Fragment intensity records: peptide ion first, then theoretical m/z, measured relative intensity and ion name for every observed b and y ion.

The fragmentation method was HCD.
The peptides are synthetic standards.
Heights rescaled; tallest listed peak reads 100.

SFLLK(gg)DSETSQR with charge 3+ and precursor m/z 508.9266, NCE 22
  175.119 1% [y1]
  235.108 30% [b2]
  246.132 3% [y4(2+)]
  303.178 2% [y2]
  348.192 14% [b3]
  354.170 1% [y6(2+)]
  390.210 7% [y3]
  409.724 1% [b6(2+)]
  461.276 3% [b4]
  491.257 16% [y4]
  517.761 1% [b8(2+)]
  532.752 30% [y8(2+)]
  589.294 51% [y9(2+)]
  620.300 5% [y5]
  645.836 100% [y10(2+)]
  703.414 1% [b5]
  707.332 6% [y6]
  719.370 2% [y11(2+)]
  822.359 9% [y7]
  1064.497 3% [y8]

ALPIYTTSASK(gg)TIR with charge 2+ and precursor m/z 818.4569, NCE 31
  175.119 8% [y1]
  185.128 9% [b2]
  282.181 23% [b3]
  288.203 4% [y2]
  389.251 8% [y3]
  395.265 9% [b4]
  539.796 3% [y9(2+)]
  621.328 11% [y10(2+)]
  631.389 6% [y4]
  659.376 2% [b6]
  677.870 4% [y11(2+)]
  718.421 26% [y5]
  726.396 89% [y12(2+)]
  782.938 5% [y13(2+)]
  789.458 25% [y6]
  876.490 46% [y7]
  977.537 55% [y8]
  1078.585 85% [y9]
  1241.648 100% [y10]
  1354.733 9% [y11]
  1451.785 12% [y12]

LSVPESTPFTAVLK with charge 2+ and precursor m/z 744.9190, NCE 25
  201.123 4% [b2]
  260.197 1% [y2]
  300.192 1% [b3]
  595.327 100% [y11(2+)]
  644.861 11% [y12(2+)]
  775.471 8% [y7]
  876.519 3% [y8]
  963.551 8% [y9]
  1092.594 3% [y10]
  1189.646 33% [y11]